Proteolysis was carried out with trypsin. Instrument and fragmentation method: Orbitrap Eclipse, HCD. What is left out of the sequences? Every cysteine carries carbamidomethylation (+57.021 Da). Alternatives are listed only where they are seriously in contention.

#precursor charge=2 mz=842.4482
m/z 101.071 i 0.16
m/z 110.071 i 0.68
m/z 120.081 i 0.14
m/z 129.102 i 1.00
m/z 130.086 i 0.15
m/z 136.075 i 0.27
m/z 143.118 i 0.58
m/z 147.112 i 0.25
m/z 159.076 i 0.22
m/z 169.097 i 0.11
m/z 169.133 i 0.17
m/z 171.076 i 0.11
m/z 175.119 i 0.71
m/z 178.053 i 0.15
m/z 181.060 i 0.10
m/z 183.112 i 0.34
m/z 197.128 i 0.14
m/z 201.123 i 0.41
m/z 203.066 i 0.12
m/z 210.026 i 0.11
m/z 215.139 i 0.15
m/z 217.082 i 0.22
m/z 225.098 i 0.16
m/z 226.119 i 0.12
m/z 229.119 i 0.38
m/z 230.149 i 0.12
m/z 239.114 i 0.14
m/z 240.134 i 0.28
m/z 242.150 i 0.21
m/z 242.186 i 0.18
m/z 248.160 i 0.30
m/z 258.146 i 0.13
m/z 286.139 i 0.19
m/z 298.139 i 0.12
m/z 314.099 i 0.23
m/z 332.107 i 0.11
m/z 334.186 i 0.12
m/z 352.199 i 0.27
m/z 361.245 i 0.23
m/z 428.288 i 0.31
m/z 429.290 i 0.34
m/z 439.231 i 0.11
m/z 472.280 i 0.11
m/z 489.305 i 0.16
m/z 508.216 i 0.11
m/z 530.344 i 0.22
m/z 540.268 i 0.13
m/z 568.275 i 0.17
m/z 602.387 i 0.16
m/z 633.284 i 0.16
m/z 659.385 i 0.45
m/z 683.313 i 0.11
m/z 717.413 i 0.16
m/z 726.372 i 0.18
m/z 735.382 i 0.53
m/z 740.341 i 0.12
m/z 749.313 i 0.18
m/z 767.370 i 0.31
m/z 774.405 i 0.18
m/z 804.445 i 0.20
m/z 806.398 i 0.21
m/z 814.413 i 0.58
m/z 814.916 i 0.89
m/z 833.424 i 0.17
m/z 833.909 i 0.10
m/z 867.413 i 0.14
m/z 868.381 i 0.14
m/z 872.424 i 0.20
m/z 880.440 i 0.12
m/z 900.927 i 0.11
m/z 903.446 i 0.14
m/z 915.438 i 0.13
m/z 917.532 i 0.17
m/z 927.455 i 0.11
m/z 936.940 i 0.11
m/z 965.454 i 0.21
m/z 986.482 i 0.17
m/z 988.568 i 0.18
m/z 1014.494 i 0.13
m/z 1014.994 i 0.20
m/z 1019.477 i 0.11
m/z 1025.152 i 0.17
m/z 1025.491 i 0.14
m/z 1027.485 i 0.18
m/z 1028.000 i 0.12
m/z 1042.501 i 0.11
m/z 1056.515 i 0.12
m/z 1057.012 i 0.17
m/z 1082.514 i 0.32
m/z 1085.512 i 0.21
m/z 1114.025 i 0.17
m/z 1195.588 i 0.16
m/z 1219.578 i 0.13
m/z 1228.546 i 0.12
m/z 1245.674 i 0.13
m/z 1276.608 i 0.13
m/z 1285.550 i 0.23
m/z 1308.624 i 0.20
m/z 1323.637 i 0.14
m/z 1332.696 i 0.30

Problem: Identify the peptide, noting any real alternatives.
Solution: LTHSEQALSDLQLTK (prob. 99%)

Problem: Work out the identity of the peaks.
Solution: 129.102 -> y1-18; 110.071 -> H immonium; 735.382 -> y13^2; 1082.514 -> b10; 767.370 -> b7; 248.160 -> y2; 1332.696 -> y12; 352.199 -> b3; 147.112 -> y1; 361.245 -> y3; 804.445 -> y7; 726.372 -> y13-18^2; 988.568 -> y9; 917.532 -> y8; 568.275 -> b5; 101.071 -> Q immonium; 1195.588 -> b11; 489.305 -> y4; 602.387 -> y5; 717.413 -> y6; 215.139 -> b2; 130.086 -> y1-17; 197.128 -> b2-18; 1323.637 -> b12; 1245.674 -> y11; 880.440 -> b8; 334.186 -> b3-18; 230.149 -> y2-18; 439.231 -> b4; 472.280 -> y4-17

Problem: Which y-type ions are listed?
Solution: y1, y2, y3, y4, y5, y6, y7, y8, y9, y11, y12 and y13.

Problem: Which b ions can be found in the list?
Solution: b2, b3, b4, b5, b7, b8, b10, b11 and b12.

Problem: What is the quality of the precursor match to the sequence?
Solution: The deviation from the calculated m/z of 842.4492 is -1.2 ppm.

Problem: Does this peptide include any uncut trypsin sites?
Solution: None.